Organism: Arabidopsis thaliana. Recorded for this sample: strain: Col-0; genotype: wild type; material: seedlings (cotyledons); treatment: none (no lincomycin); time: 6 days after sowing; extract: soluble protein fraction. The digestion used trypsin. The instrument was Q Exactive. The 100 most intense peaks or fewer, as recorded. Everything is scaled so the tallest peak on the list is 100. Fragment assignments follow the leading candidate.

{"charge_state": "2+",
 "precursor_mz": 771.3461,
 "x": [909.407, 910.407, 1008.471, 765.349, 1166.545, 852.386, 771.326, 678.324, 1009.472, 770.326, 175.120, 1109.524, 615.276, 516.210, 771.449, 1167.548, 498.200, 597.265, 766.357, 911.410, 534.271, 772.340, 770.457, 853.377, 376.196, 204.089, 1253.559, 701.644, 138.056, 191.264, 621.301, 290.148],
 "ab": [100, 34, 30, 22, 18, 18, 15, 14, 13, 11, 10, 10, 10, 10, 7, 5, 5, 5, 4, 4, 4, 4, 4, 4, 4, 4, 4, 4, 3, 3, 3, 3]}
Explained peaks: 175.12: y(1)+ +R, 376.20: y(4)+ +GGS, 534.27: y(6)+ +GT, 621.30: y(7)+ +S, 678.32: y(8)+ +G, 765.35: y(9)+ +S, 852.39: y(10)+ +S, 909.41: y(11)+ +G, 1008.47: y(12)+ +V, 1109.52: y(13)+ +T, 1166.55: y(14)+ +G, 1253.56: y(15)+ +S, 516.21: b(7)-H2O+, 615.28: b(8)-H2O+, 766.36: y(9)+ M+1, 910.41: y(11)+ M+1, 911.41: y(11)+ M+2, 1009.47: y(12)+ M+1, 1167.55: y(14)+ M+1
Shortlist:
1) GSSGSGTVGSSGSGTGGSR [0.99]
Mods: none | Calculated monoisotopic mass: 1540.6714 Da | Error: +4.1 ppm | Share of listed intensity explained: 82% | Bond coverage: 12 of 18 | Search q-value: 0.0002 | Neutral mass: 1540.678 Da